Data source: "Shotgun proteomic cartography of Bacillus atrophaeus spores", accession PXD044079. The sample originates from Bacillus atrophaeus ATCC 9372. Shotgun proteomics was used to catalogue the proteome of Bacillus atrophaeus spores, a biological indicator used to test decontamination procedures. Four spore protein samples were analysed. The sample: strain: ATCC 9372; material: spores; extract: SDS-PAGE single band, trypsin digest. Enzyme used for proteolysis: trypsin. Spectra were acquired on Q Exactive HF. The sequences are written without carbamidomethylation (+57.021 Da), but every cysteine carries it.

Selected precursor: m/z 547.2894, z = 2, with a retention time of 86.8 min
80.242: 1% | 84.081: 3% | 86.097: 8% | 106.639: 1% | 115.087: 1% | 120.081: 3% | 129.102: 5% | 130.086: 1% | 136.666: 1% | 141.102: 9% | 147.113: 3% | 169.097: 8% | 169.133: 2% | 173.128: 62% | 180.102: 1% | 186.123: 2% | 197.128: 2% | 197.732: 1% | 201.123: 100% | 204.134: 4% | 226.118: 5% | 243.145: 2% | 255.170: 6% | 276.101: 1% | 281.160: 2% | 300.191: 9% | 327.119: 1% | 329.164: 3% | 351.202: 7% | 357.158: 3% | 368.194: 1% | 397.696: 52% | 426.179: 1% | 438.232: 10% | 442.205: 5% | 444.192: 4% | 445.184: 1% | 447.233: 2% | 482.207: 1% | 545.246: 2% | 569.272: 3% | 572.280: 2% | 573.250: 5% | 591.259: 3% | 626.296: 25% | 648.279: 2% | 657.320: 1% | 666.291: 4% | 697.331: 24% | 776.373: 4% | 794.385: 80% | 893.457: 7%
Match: SLVPAGMSFGK
Chance of being right: 0.99
Not ruled out: none in contention
Modified residues: none; Formula: C49H80N12O14S; Monoisotopic mass: 1092.5638 Da; Matched intensity: 91%; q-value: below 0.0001; Source protein: Germination protease (gpr, A0ABM5LZ34); Residues: 272-282; Organism: Bacillus atrophaeus; Precursor neutral mass: 1092.564 Da; Order not shown by the fragments: S1-L2
Peak assignments: 201.123 [b2]; 794.385 [y8]; 173.128 [a2]; 397.696 [y8²⁺]; 626.296 [y6]; 697.331 [y7]; 438.232 [y4]; 300.191 [b3]; 141.102 [PA-CO internal]; 169.097 [PA internal]; 86.097 [immonium L/I]; 893.457 [y9]; 351.202 [y3]; 129.102 [y1-H2O]; 226.118 [PAG internal]; 776.373 [y8-H2O]; 444.192 [PAGMS internal]; 204.134 [y2]; 591.259 [PAGMSF internal]; 147.113 [y1]; 357.158 [PAGM internal]; 569.272 [y5]; 84.081 [immonium K-NH3]; 120.081 [immonium F]; 186.123 [y2-H2O]; 447.233 [y9²⁺]; 169.133 [VP-CO internal]; 197.128 [VP internal]; 130.086 [y1-NH3]; 276.101 [GMS internal]